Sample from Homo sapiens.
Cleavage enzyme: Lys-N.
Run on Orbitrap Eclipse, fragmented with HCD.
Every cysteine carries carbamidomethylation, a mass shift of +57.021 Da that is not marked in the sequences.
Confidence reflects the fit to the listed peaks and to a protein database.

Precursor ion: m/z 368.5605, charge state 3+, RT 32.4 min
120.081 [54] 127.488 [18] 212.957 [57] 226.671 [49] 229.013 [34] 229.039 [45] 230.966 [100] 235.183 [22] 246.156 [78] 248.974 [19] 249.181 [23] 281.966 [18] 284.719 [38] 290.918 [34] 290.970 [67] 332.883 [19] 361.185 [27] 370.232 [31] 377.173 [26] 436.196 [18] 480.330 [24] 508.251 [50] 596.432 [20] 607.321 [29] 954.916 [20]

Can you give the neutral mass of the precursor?
1102.660 Da, obtained as 3 × (m/z − 1.00728).

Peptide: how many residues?
9 amino acid residues.

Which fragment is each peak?
246.156,y2+ +AR
361.185,y3+ +D
508.251,y4+ +F
607.321,y5+ +V
249.181,b4++
596.432,b5+ +V
480.330,b4-NH3+
120.081,imm. F

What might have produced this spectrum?
KRLVVFDAR
Probability correct: 0.99

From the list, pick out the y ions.
y2, y3, y4 and y5.

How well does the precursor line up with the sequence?
Referenced to the computed m/z of 368.5610, the error is -1.3 ppm.

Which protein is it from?
DNA-directed RNA polymerases I, II, and III subunit RPABC4 (POLR2K, P53803), residues 50 to 58.